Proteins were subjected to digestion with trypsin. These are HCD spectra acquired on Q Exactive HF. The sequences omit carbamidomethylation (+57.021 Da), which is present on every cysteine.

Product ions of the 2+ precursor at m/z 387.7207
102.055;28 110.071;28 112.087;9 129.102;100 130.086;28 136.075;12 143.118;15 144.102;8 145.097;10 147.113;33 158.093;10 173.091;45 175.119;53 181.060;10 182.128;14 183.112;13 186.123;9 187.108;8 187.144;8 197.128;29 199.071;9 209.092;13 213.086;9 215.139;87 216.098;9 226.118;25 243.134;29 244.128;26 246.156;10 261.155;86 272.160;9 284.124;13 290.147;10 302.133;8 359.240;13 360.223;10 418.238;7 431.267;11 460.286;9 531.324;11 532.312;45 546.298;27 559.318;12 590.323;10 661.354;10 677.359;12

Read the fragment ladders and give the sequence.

The precursor at m/z 387.7207, charge 2+, has a neutral mass of 773.427 Da.

Stepping through the y ions from the C-terminus, beginning from water plus a proton (19.018):
y1 147.113: +128.095 = K
y2 261.155: +114.042 = N
y3 360.223: +99.068 = V
y4 431.267: +71.044 = A
y5 532.312: +101.045 = T
y6 661.354: +129.042 = E
Subtract the last y ion from the whole peptide (MH+): 113.08 = L/I

The match is the peptide IETAVNK. Its calculated mass is 773.428 Da. The masses do not tell L from I, so that choice is not read from the ladders.

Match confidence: 99%
What each peak is:
* 102.055 = imm(E)
* 129.102 = y1-H2O
* 130.086 = y1-NH3
* 147.113 = y1
* 215.139 = a2
* 243.134 = b2
* 244.128 = y2-NH3
* 261.155 = y2
* 272.160 = internal TAV
* 284.124 = internal ETA-H2O
* 302.133 = internal ETA
* 360.223 = y3
* 431.267 = y4
* 532.312 = y5
* 661.354 = y6